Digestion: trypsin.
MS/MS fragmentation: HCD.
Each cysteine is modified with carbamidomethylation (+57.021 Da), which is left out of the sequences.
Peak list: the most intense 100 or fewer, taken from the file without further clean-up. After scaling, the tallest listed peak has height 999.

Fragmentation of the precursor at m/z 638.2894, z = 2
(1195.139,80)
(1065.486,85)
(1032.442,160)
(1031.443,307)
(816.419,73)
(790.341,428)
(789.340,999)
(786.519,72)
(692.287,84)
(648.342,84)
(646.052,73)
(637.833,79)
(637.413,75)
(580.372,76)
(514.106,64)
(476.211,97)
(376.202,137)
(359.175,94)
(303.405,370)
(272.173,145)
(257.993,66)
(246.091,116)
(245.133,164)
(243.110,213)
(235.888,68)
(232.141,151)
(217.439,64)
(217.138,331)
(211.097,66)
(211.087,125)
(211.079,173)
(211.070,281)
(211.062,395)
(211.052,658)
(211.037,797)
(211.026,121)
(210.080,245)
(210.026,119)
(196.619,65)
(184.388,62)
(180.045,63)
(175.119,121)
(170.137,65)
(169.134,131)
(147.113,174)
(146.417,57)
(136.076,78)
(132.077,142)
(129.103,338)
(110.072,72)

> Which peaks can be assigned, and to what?
175.119 y(1)+; 232.141 y(2)+; 476.211 y(4)+; 692.287 y(6)+; 789.340 y(7)+; 1031.443 y(9)+; 245.133 b(2)+; 359.175 b(3)+; 217.138 a(2)+; 790.341 y(7)+ iso1; 1032.442 y(9)+ iso1

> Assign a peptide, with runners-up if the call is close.
IMNQPTDEN(deam)GR (near certain)

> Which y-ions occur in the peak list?
y1, y2, y4, y6, y7 and y9.

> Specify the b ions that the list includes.
b2 and b3.

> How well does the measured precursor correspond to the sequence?
Computed m/z 638.2853, giving +6.4 ppm error.